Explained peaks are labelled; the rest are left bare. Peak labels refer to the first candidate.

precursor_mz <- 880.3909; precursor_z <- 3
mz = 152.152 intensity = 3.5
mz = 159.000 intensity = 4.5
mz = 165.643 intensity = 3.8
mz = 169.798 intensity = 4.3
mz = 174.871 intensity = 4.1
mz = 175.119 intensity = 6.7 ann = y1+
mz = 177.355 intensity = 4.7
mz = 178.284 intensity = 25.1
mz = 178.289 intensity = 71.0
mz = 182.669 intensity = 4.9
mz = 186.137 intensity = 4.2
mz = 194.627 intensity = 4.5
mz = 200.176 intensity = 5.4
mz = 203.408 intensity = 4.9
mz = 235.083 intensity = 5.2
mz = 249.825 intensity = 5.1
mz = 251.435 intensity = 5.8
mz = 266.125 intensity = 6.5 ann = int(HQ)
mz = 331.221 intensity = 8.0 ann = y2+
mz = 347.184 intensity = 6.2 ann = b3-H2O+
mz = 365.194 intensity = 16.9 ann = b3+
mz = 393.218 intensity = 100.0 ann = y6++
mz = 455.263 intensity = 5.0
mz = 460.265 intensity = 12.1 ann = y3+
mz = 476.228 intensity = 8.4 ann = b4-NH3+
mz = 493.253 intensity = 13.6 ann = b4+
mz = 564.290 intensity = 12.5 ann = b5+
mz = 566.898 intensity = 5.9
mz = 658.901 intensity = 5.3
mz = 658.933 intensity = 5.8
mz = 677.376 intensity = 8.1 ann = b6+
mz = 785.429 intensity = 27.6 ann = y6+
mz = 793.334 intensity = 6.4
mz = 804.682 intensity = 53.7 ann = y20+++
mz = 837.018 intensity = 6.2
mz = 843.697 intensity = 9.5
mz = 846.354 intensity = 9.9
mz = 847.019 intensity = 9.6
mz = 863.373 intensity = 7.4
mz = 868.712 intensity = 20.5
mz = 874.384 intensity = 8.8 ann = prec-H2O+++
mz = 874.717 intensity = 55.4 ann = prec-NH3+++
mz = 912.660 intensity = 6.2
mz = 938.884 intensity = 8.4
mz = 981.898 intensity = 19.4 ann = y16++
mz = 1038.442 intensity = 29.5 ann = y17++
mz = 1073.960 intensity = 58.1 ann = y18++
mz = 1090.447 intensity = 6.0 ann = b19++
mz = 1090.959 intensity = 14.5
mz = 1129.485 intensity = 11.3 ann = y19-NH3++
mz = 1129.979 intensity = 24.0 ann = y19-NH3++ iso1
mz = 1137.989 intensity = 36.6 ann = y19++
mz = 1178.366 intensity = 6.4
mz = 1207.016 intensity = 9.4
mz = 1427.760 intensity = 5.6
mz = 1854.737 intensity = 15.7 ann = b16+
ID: LNHQAISATHC(+57.02)C(+57.02)EC(+57.02)GDPIDERR
Assignment confidence: fairly confident, 90%
Alternatives: nothing close
Elemental formula: C104H167N37O38S3 | Theoretical neutral mass: 2638.1435 Da | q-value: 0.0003 | Measured neutral mass: 2638.151 Da

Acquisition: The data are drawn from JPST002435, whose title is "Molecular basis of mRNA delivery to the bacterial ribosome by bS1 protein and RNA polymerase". Organism of origin: Escherichia coli. Recorded for this sample: fraction: peptide SEC fraction 10. The enzyme used for digestion was trypsin. Instrument: Orbitrap Fusion Lumos; fragmentation: HCD.